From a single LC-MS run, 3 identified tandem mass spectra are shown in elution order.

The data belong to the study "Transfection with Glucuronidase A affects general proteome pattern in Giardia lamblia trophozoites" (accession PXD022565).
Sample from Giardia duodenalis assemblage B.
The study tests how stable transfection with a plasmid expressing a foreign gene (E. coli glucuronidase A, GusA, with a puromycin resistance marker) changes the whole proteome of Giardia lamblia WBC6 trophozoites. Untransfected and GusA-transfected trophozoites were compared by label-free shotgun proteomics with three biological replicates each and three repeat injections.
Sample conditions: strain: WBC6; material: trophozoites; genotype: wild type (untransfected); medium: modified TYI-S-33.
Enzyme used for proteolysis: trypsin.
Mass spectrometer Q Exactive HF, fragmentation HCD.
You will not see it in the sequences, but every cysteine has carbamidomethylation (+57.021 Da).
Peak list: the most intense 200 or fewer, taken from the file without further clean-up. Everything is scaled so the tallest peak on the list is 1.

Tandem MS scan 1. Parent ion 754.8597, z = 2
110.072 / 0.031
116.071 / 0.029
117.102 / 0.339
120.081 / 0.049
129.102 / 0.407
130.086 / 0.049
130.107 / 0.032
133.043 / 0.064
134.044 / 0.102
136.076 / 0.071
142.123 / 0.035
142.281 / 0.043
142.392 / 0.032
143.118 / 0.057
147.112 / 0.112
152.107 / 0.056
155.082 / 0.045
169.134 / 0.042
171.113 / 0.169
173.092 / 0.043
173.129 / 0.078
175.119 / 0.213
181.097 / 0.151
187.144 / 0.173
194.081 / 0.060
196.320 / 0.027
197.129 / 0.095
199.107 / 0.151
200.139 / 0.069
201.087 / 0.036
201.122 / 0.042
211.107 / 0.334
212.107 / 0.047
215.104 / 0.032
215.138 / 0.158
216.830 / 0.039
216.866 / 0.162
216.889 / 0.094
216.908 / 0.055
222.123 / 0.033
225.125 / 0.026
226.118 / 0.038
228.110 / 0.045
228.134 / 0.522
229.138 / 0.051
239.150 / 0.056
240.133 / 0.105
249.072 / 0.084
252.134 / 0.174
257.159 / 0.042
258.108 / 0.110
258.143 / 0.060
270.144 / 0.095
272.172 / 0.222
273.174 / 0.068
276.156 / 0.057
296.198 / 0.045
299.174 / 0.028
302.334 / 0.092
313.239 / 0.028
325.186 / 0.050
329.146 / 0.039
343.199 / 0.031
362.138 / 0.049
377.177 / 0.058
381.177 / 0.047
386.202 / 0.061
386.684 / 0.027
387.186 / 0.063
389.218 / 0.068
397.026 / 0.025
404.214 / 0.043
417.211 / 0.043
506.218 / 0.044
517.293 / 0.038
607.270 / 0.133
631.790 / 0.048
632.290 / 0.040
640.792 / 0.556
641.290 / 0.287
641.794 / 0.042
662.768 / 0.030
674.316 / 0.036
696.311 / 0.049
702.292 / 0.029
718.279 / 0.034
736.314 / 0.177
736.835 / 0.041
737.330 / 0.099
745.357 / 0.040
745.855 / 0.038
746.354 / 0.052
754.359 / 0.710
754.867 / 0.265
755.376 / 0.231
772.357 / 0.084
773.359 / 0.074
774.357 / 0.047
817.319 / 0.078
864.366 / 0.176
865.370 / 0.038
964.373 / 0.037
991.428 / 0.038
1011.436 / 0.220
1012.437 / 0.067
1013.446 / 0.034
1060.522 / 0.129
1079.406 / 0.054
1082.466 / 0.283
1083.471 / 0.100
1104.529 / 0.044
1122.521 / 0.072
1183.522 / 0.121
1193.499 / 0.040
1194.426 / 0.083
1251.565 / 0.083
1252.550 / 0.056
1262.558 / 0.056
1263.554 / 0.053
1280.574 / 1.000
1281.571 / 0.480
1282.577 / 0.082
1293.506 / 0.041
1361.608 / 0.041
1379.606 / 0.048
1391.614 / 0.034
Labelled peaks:
175.119 y1+ +R
377.177 y3+ +SD
506.218 y4+ +E
607.270 y5+ +T
736.314 y6+ +E
864.366 y7+ +Q
1011.436 y8+ +F
1082.466 y9+ +A
1183.522 y10+ +T
1280.574 y11+ +P
640.792 y11++
228.134 b2+ +VQ
325.186 b3+ +P
1262.558 y11-H2O+
631.790 y11-H2O++
1391.614 y12-NH3+
696.311 y12-NH3++
211.107 b2-NH3+
200.139 a2+
754.359 precursor++
155.082 int(TA-H2O)
171.113 int(PT-CO)
173.092 int(TA)
181.097 int(PT-H2O)
199.107 int(PT)
226.118 int(QP)
252.134 int(PTA-H2O)
258.108 int(QE)
270.144 int(PTA)
417.211 int(PTAF)
674.316 int(PTAFQE)
120.081 F immonium
229.138 b2+ M+1
632.290 y11-H2O++ M+1
641.290 y11++ M+1
641.794 y11++ M+2
754.867 precursor++ M+1
755.376 precursor++ M+2
865.370 y7+ M+1
1012.437 y8+ M+1
1013.446 y8+ M+2
1083.471 y9+ M+1
1263.554 y11-H2O+ M+1
1281.571 y11+ M+1
1282.577 y11+ M+2
Proposed peptide: VQPTAFQETESDR isolated at M+1
Conf.: 99%

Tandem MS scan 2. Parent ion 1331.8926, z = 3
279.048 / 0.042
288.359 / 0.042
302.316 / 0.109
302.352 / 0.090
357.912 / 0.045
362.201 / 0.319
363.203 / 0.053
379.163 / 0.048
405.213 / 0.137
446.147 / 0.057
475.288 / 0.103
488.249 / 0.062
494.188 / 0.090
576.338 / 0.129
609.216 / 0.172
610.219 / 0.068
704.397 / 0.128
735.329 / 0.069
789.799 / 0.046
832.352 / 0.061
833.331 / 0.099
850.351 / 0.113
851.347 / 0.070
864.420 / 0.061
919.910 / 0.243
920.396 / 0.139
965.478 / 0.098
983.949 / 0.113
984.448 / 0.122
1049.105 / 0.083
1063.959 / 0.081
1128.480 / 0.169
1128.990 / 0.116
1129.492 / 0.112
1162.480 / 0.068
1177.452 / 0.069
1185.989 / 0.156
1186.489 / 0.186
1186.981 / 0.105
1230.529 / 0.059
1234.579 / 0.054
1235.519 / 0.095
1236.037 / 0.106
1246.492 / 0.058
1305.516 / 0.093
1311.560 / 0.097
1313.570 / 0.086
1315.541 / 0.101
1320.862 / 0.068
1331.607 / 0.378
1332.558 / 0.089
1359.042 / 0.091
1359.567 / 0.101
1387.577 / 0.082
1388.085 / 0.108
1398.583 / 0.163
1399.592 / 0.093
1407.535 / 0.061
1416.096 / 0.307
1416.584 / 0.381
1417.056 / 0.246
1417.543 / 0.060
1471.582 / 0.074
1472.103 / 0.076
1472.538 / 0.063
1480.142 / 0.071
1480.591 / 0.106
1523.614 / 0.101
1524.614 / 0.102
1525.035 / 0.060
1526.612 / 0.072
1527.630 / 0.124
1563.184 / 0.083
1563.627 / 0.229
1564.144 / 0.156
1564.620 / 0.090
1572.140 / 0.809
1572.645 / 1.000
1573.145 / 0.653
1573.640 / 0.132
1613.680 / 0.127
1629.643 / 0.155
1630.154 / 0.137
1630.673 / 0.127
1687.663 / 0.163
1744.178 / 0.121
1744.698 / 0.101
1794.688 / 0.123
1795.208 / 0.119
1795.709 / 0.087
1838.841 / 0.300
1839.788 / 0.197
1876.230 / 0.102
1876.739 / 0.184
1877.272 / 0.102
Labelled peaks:
362.201 y4+
475.288 y5+ +I
576.338 y6+ +T
704.397 y8+ +GA
864.420 y9+ +C
965.478 y10+ +T
1311.560 y13+ +GCE
1398.583 y14+ +S
1613.680 y17+ +SGA
919.910 y19++ +PQ
983.949 y20++ +K
1063.959 y21++ +C
1128.480 y22++ +E
1185.989 y23++ +D
1235.519 y24++ +V
1315.541 y25++ +C
1359.042 y26++ +S
1387.577 y27++ +G
1416.096 y28++ +G
1480.142 y29++ +Q
1572.140 y31++ +PS
1629.643 y32++ +D
1744.178 y34++ +ND
1794.688 y35++ +T
1876.230 y36++ +Y
405.213 b3+ +LQY
735.329 b6+ +TND
850.351 b7+ +D
1162.480 b10+ +PSQ
1523.614 b14+
1471.582 y29-NH3++
1563.184 y31-H2O++
1563.627 y31-NH3++
488.249 b4-H2O+
832.352 b7-H2O+
833.331 b7-NH3+
446.147 int(TNDD)
494.188 int(YTND)
363.203 y4+ M+1
851.347 b7+ M+1
984.448 y20++ M+1
1128.990 y22++ M+1
1129.492 y22++ M+2
1186.489 y23++ M+1
1186.981 y23++ M+2
1388.085 y27++ M+1
1399.592 y14+ M+1
1524.614 b14+ M+1
1572.645 y31++ M+1
1573.145 y31++ M+2
1573.640 y31++ M+3
1630.154 y32++ M+1
1876.739 y36++ M+1
Proposed peptide: LQYTNDDPSQGGSCVDECKPQSGASGCETCGATIGGTK isolated at M+1
Conf.: 99%

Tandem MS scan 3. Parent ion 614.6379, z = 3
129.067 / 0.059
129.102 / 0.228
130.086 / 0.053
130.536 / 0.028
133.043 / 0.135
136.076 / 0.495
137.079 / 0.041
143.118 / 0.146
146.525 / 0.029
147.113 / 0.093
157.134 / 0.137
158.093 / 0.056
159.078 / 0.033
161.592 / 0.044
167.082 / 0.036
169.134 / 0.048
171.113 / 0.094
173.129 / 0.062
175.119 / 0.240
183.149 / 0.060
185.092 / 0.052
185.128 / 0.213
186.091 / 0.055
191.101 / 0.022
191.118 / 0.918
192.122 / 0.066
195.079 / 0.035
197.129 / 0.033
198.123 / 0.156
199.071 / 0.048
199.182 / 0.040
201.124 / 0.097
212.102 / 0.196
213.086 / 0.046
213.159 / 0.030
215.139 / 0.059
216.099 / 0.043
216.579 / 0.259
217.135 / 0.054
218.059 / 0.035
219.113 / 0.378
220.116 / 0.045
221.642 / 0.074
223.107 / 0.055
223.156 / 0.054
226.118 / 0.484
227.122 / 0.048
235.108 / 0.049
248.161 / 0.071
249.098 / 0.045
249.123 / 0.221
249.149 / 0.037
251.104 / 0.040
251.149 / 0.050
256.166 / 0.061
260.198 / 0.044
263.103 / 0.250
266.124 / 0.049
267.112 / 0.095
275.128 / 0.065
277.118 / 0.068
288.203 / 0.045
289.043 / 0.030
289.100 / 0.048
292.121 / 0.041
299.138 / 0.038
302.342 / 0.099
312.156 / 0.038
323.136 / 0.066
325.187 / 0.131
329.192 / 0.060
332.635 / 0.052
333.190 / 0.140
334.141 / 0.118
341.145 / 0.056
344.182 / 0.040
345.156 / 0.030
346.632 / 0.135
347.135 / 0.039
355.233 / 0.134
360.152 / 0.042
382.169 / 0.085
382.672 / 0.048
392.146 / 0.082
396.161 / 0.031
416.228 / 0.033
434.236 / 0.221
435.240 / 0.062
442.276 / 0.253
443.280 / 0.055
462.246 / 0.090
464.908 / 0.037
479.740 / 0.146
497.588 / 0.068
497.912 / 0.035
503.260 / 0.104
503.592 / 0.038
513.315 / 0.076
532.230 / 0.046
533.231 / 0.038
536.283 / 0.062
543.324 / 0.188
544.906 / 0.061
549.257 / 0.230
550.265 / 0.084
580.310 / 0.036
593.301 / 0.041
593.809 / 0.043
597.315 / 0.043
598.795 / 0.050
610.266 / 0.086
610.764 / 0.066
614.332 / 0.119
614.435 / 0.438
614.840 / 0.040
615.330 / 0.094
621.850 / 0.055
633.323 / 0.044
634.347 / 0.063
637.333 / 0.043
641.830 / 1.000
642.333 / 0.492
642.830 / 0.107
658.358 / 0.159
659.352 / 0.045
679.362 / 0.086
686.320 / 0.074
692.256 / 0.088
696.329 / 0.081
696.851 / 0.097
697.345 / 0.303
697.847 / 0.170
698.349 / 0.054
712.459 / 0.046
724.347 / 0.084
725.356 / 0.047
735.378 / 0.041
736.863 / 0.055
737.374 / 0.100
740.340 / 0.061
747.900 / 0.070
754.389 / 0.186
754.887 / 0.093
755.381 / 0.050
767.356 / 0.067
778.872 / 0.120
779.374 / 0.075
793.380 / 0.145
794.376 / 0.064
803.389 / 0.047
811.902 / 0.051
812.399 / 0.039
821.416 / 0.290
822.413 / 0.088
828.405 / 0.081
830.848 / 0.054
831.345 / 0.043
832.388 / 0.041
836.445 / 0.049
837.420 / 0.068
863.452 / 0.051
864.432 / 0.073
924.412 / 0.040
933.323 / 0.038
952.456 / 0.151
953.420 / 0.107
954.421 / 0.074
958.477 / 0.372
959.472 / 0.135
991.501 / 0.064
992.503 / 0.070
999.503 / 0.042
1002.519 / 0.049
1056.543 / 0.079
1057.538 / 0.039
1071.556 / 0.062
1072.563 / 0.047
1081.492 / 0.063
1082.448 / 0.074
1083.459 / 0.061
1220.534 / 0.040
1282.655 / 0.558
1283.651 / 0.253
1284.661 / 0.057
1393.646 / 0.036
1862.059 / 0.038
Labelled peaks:
175.119 y1+ +R
329.192 y3+ +GP
442.276 y4+ +L
221.642 y4++
543.324 y5+ +T
658.358 y6+ +D
821.416 y7+ +Y
958.477 y8+ +H
479.740 y8++
1071.556 y9+ +I
536.283 y9++
593.301 y10++ +N
1282.655 y11+ +P
641.830 y11++
754.389 y13++ +PQ
503.260 y13+++
811.902 y14++ +D
219.113 b2+ +AF
334.141 b3+ +D
158.093 y1-NH3+
633.323 y11-NH3++
696.851 y12-H2O++
697.345 y12-NH3++
191.118 a2+
143.118 int(LG-CO)
171.113 int(LG)
185.092 int(DP-CO)
197.129 int(TL-H2O)
198.123 int(PQ-CO)
212.102 int(PN)
213.086 int(DP)
215.139 int(TL)
223.156 int(IH-CO)
226.118 int(PQ)
235.108 int(FD-CO)
251.149 int(IH)
263.103 int(FD)
325.187 int(PNI)
341.145 int(DPQ)
462.246 int(PNIH)
740.340 int(PNIHYD)
136.076 Y immonium
137.079 Y immonium M+1
192.122 a2+ M+1
220.116 b2+ M+1
227.122 int(PQ) M+1
443.280 y4+ M+1
503.592 y13+++ M+1
642.333 y11++ M+1
642.830 y11++ M+2
697.847 y12-NH3++ M+1
698.349 y12-NH3++ M+2
754.887 y13++ M+1
812.399 y14++ M+1
822.413 y7+ M+1
959.472 y8+ M+1
1072.563 y9+ M+1
1283.651 y11+ M+1
1284.661 y11+ M+2
Proposed peptide: AFDPQPNIHYDTLGPR isolated at M+1
Conf.: 99%